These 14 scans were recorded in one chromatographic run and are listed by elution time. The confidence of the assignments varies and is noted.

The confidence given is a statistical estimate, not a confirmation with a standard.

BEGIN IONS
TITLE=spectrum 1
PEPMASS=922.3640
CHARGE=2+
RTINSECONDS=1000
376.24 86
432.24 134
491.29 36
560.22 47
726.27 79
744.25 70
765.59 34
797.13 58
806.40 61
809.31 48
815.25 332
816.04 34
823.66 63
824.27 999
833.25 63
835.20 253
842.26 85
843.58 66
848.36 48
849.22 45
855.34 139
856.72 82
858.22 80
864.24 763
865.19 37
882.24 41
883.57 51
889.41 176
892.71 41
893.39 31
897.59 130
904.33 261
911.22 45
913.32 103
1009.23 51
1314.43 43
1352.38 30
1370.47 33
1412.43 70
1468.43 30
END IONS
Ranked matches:
1. [TMT6plex]-SDGAC[Carbamidomethyl]DS[Phospho]PSS[Phospho]DK[TMT6plex], probability 50%
2. [TMT6plex]-SDGAC[Carbamidomethyl]DS[Phospho]PS[Phospho]SDK[TMT6plex], probability 45%
Too few site-determining ions to place the modification firmly.
Taxon: Homo sapiens
Peak annotations, taking the likeliest candidate:
mz,ion
376.24,y1
432.24,b2
491.29,y2
744.25,y5-98
824.27,y5-18
835.20,b6
842.26,y5
904.33,b7-98
911.22,y6-98
913.32,precursor-18^2+
1009.23,y6
1314.43,y10-98
1370.47,b11-98
1412.43,y10
1468.43,b11

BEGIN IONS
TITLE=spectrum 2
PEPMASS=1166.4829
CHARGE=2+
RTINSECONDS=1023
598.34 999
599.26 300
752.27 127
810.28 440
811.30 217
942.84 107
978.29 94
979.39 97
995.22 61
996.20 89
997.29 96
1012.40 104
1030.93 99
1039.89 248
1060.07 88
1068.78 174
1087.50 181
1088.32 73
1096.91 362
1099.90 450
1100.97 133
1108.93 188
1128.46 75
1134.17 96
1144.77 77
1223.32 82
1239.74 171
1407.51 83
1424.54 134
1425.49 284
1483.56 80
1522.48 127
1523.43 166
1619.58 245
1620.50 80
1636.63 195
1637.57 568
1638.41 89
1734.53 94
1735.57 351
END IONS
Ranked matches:
1. [TMT6plex]-RPDPDS[Phospho]DEDEDYERER, probability 90%
Elemental formula: C88[13C]4H140N26[15N]O42P; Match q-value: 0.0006; Taxon: Homo sapiens; Order not fixed by the main ion series: R1-D3, S6-D11, Y12-R16
Peak annotations:
mz,ion
598.34,b3
599.26,b3 iso1
752.27,y5
810.28,b5
811.30,b5 iso1
978.29,y7-18
979.39,y7-17
1030.93,b15-98^2+
1424.54,y11-98
1522.48,y11
1619.58,y12-18
1636.63,y13-98
1637.57,y12
1638.41,y12 iso1
1734.53,y13

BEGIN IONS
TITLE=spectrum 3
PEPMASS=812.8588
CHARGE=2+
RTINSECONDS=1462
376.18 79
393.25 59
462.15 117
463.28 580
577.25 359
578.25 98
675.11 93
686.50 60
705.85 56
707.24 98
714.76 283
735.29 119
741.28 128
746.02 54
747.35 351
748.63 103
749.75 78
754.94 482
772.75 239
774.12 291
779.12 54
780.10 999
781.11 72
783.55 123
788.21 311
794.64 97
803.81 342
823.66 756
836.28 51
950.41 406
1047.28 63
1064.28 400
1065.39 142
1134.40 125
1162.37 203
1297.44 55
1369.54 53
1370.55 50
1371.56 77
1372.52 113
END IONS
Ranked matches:
1. [TMT6plex]-YS[Phospho]DNEEDSK[TMT6plex], probability 99%
Elemental formula: C59[13C]8H104N13[15N]2O29P; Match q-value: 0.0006; Taxon: Homo sapiens; Order not fixed by the main ion series: none
Peak annotations:
mz,ion
376.18,y1
393.25,b1
462.15,b2-98
463.28,y2
577.25,b3-98
578.25,y3
675.11,b3
707.24,y4
803.81,precursor-18^2+
836.28,y5
950.41,y6
1047.28,b6
1064.28,b7-98
1065.39,y7
1134.40,y8-98 or a7
1162.37,b7

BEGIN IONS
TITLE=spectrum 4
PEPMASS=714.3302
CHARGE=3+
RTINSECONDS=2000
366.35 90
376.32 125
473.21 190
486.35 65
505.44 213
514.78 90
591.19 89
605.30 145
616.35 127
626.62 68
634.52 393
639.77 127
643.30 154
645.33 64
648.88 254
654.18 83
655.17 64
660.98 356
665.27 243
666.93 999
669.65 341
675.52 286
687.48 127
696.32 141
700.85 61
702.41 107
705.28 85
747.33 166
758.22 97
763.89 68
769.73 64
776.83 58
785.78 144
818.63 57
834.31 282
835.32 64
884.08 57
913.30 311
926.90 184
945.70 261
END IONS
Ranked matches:
1. [TMT6plex]-AGDTS[Phospho]DQEGHSLEEK[TMT6plex], probability 80%
2. [TMT6plex]-AGDT[Phospho]SDQEGHSLEEK[TMT6plex], probability 15%
Too few site-determining ions to place the modification firmly.
Taxon: Homo sapiens
Peak annotations, taking the likeliest candidate:
mz,ion
376.32,y1
473.21,b3
486.35,y6^2+
505.44,y2
514.78,y7^2+
605.30,b10-98^2+
616.35,y3-18
634.52,y3
643.30,b5-98 or y9^2+
645.33,b10-18^2+
648.88,b11-98^2+
654.18,b10^2+
700.85,y10^2+
705.28,b12-98^2+
747.33,y4
758.22,b6-98
769.73,b13-98^2+
834.31,y5 or b14-98^2+

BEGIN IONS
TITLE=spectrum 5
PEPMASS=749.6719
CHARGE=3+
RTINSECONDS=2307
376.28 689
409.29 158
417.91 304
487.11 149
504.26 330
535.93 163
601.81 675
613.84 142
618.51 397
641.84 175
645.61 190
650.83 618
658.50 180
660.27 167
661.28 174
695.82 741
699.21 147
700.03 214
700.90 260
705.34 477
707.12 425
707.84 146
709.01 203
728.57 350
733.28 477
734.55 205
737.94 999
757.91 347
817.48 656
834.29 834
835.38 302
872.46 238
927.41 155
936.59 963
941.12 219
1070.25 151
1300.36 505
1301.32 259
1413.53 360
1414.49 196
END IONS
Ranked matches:
1. [TMT6plex]-QAS[Phospho]DTEEDDITDNQK[TMT6plex], probability 75%
2. [TMT6plex]-QASDT[Phospho]EEDDITDNQK[TMT6plex], probability 25%
Too few site-determining ions to place the modification firmly.
Taxon: Homo sapiens
Peak annotations, taking the likeliest candidate:
mz,ion
376.28,y1
417.91,y5^2+
487.11,b7-98^2+ or y2-17
504.26,y2
535.93,b7^2+
601.81,b9-98^2+
618.51,y3
641.84,b9-18^2+
650.83,b9^2+
658.50,b10-98^2+
707.12,b10^2+
709.01,b11-98^2+
733.28,y4
757.91,b11^2+
834.29,y5
835.38,y5 iso1
872.46,b13^2+
927.41,b14-18^2+
936.59,b14^2+
941.12,b6
1070.25,b7
1300.36,b9
1301.32,b9 iso1
1413.53,b10
1414.49,b10 iso1

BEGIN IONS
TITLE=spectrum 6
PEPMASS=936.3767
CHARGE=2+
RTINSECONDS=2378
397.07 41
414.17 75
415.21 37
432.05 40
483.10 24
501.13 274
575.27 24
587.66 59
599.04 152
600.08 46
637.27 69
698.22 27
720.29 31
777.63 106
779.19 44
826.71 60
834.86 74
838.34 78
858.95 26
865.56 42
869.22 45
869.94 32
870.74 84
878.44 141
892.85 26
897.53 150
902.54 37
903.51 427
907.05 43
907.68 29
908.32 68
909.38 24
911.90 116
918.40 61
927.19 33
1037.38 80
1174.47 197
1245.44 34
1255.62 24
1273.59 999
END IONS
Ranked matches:
1. [TMT6plex]-ESEGFEEHVPS[Phospho]DNS, probability 90%
2. [TMT6plex]-ESEGFEEHVPSDNS[Phospho], probability 10%
Too few site-determining ions to place the modification firmly.
Elemental formula: C72[13C]4H112N18[15N]O34P; Taxon: Homo sapiens; Order not fixed by the main ion series: E1-E3, G4-F5, P10-S14
Peak annotations, taking the likeliest candidate:
mz,ion
501.13,y5-98
575.27,b3
599.04,y5
698.22,y6
720.29,b11-98^2+
777.63,b12-98^2+
779.19,b5
834.86,b13-98^2+
908.32,b6
909.38,b6 iso1
1037.38,b7
1174.47,b8
1255.62,b9-18
1273.59,b9

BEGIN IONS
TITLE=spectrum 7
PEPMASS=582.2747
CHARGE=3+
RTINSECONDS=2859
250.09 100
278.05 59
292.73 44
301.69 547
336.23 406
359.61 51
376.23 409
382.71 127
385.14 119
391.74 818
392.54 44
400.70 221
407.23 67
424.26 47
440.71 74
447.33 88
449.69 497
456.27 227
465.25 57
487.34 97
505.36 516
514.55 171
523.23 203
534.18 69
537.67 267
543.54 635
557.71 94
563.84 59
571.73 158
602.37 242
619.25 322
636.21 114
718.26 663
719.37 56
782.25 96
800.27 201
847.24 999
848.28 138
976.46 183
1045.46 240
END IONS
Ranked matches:
1. [TMT6plex]-EMEVEES[Phospho]PEK[TMT6plex], probability 99%
Elemental formula: C65[13C]8H120N13[15N]2O29PS; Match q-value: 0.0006; Taxon: Homo sapiens; Order not fixed by the main ion series: E1-E3
Peak annotations:
mz,ion
301.69,y3^2+
336.23,y4-98^2+
359.61,b4^2+
376.23,y1
385.14,y4^2+
400.70,y5-98^2+
424.26,b5^2+
440.71,y5-18^2+
449.69,y5^2+
465.25,y6-98^2+
487.34,y2-18
505.36,y2
514.55,y6^2+ or y7-98^2+
523.23,b7-98^2+
571.73,b8-98^2+
602.37,y3
619.25,b3
636.21,b9-98^2+
718.26,b4
719.37,b4 iso1
800.27,y5-98
847.24,b5
848.28,b5 iso1
976.46,b6
1045.46,b7-98

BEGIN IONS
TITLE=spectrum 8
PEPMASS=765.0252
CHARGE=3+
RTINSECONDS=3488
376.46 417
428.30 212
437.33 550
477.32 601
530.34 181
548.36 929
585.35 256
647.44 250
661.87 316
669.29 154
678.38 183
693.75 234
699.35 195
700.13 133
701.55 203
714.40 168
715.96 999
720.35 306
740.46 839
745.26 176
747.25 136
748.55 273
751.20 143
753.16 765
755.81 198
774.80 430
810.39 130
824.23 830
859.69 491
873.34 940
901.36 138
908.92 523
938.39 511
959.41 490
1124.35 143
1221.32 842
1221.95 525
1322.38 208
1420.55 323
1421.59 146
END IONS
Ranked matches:
1. [TMT6plex]-AET[Phospho]PTESVS[Phospho]EPEVATK[TMT6plex], probability 75%
2. [TMT6plex]-AET[Phospho]PTES[Phospho]VSEPEVATK[TMT6plex], probability 10%
3. [TMT6plex]-AETPT[Phospho]ESVS[Phospho]EPEVATK[TMT6plex], probability 10%
Too few site-determining ions to place the modification firmly.
Taxon: Homo sapiens
Peak annotations, taking the likeliest candidate:
mz,ion
376.46,y1
437.33,y6^2+
477.32,y2
530.34,y3-18
548.36,y3
585.35,y8^2+
647.44,y4
661.87,b10-98^2+
669.29,y10-18^2+
678.38,y10^2+
774.80,b12-98^2+
824.23,b12^2+ or b13-98^2+
873.34,b13^2+
908.92,b14^2+
938.39,b6
959.41,b15^2+
1124.35,b8
1420.55,b10
1421.59,b10 iso1

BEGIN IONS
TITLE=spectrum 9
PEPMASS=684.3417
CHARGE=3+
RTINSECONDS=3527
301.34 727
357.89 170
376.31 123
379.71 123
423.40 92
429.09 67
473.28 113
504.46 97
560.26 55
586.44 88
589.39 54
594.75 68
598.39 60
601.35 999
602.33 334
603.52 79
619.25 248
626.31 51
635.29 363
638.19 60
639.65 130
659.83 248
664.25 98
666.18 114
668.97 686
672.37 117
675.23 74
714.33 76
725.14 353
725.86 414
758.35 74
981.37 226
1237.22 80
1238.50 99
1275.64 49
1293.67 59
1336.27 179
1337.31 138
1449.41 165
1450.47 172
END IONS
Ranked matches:
1. [TMT6plex]-YSPTS[Phospho]PTYSPTSPK[TMT6plex], probability 55%
2. [TMT6plex]-YSPTSPT[Phospho]YSPTSPK[TMT6plex], probability 15%
3. [TMT6plex]-YSPTSPTYS[Phospho]PTSPK[TMT6plex], probability 10%
4. [TMT6plex]-YS[Phospho]PTSPTYSPTSPK[TMT6plex], probability 10%
Too few site-determining ions to place the modification firmly.
Taxon: Homo sapiens
Peak annotations, taking the likeliest candidate:
mz,ion
376.31,y1
379.71,y5^2+
423.40,y6^2+ or b5^2+
473.28,y2
560.26,y3
598.39,b9-98^2+
758.35,y5
1293.67,b9

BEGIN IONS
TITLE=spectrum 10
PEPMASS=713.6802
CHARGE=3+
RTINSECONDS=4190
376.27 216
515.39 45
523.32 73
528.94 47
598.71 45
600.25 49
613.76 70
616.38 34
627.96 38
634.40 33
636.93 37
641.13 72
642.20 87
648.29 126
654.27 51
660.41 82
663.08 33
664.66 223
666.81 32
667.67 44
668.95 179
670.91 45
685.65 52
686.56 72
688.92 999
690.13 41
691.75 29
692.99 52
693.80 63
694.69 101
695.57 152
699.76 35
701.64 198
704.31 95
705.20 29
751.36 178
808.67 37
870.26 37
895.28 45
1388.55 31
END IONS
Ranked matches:
1. [TMT6plex]-VQM[Oxidation]TS[Phospho]PSSTGSPMFK[TMT6plex], probability 85%
Elemental formula: C83[13C]8H150N19[15N]2O31PS2; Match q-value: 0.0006; Taxon: Homo sapiens; Order not fixed by the main ion series: V1-S5, P6-S7, S8-T9, G10-S11, M13-F14
Peak annotations:
mz,ion
376.27,y1
528.94,b7^2+
613.76,b9-18^2+
634.40,y10^2+
642.20,b10-18^2+
654.27,y3
668.95,y11-98^2+
694.69,b11^2+ or b12-98^2+
751.36,y4
895.28,y6
1388.55,b11

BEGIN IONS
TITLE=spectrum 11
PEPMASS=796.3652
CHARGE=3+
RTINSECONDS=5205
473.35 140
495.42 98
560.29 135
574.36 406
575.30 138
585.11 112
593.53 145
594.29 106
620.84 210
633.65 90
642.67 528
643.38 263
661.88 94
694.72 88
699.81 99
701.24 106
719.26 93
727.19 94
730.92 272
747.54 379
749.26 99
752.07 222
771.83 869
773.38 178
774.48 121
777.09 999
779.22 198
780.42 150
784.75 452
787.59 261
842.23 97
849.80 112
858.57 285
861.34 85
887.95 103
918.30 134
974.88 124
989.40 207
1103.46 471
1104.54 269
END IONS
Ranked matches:
1. [TMT6plex]-QNLWFANPGGSNS[Phospho]MPSQSR, probability 75%
2. [TMT6plex]-QNLWFANPGGS[Phospho]NSMPSQSR, probability 20%
Too few site-determining ions to place the modification firmly.
Taxon: Homo sapiens
Peak annotations, taking the likeliest candidate:
mz,ion
574.36,y5
575.30,y5 iso1
585.11,b3 or y11-18^2+
642.67,y12^2+
699.81,y13^2+
701.24,b11^2+
858.57,b14-98^2+
918.30,b5
989.40,b6
1103.46,b7
1104.54,b7 iso1

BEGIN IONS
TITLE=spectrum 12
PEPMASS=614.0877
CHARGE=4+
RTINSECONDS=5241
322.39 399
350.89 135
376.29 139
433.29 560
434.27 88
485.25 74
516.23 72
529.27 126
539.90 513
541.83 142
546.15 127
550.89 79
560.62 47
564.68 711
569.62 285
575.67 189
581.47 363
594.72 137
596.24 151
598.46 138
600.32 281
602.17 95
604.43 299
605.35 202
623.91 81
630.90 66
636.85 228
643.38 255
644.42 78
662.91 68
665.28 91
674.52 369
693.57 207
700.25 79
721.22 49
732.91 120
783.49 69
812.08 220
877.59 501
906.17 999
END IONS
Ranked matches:
1. [TMT6plex]-S[Phospho]PQVK[TMT6plex]PASTMGMGPLGK[TMT6plex], probability 95%
Elemental formula: C96[13C]12H185N23[15N]3O31PS2; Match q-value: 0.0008; Taxon: Homo sapiens; Order not fixed by the main ion series: S1-V4, P6-A7, T9-M10
Peak annotations:
mz,ion
322.39,y4^2+
350.89,y5^2+
376.29,y1
433.29,y2
434.27,y2 iso1
529.27,y3-17
539.90,b5^2+
546.15,y3
560.62,y9^2+
604.43,y10^2+
623.91,b7^2+
630.90,y11-18^2+
643.38,y4
644.42,y4 iso1
700.25,y5
721.22,b4
783.49,b10^2+
812.08,b11^2+
877.59,b12^2+
906.17,b13^2+

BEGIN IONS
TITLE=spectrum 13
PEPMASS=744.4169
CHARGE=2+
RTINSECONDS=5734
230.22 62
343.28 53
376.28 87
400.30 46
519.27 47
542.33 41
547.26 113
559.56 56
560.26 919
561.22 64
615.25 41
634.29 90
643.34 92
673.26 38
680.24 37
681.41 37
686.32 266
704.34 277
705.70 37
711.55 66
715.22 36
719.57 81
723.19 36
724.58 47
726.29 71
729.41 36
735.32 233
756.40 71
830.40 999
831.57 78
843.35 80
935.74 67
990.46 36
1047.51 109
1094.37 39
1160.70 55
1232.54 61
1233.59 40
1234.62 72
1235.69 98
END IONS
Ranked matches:
1. [TMT6plex]-LGFSLT[Phospho]PSK[TMT6plex], probability 95%
Elemental formula: C60[13C]8H113N12[15N]2O20P; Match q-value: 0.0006; Taxon: Homo sapiens; Order not fixed by the main ion series: L5-T6, P7-S8
Peak annotations:
mz,ion
343.28,b1
376.28,y1
400.30,b2
519.27,a3
542.33,y3-18
547.26,b3
560.26,y3
561.22,y3 iso1
634.29,b4
643.34,y4-98
723.19,y4-18
729.41,b5-18
735.32,precursor-18^2+
756.40,y5-98
830.40,b6-98
831.57,b6-98 iso1
843.35,y6-98
990.46,y7-98
1047.51,y8-98

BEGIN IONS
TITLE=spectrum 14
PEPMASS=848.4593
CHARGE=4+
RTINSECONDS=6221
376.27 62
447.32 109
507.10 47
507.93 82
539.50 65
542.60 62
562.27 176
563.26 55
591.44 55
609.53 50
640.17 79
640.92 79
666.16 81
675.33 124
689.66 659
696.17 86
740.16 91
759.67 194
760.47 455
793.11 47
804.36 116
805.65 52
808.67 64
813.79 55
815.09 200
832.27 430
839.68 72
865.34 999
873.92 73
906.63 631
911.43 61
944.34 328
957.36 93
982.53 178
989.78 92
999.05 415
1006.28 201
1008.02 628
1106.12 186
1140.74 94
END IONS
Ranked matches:
1. [TMT6plex]-TGHILHPEYLQPLPSTPVS[Phospho]PIELDAK[TMT6plex], probability 90%
2. [TMT6plex]-TGHILHPEYLQPLPST[Phospho]PVSPIELDAK[TMT6plex], probability 5%
Too few site-determining ions to place the modification firmly.
Elemental formula: C147[13C]8H247N34[15N]2O46P; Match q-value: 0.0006; Taxon: Homo sapiens; Order not fixed by the main ion series: T1-L10, Q11-P12, P17-V18, P20-I21, A25-K26
Peak annotations, taking the likeliest candidate:
mz,ion
447.32,y2
507.93,y7^2+
542.60,y8-98^2+
562.27,y3
563.26,y3 iso1
591.44,y8^2+
609.53,b14^3+
640.17,y10-98^2+
675.33,y4
689.66,y10^2+
696.17,b10^2+
740.16,y11^2+
804.36,y5
808.67,b12^2+
832.27,y13^2+
839.68,y14-98^2+
865.34,b13^2+
911.43,b23-98^3+
957.36,b15^2+
982.53,b24^3+
1008.02,b16^2+

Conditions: Taxon: Homo sapiens. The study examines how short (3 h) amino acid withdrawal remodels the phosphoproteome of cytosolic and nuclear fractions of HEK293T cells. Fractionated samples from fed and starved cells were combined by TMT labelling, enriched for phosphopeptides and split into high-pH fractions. The sample: strain: HEK293T; material: cells; extract: phosphopeptide enrichment (Fe-NTA); fraction: 1. Cleavage enzyme: trypsin. Measured on Orbitrap Fusion Lumos (CID). MS2 resolution: low (0.5 m/z tolerance).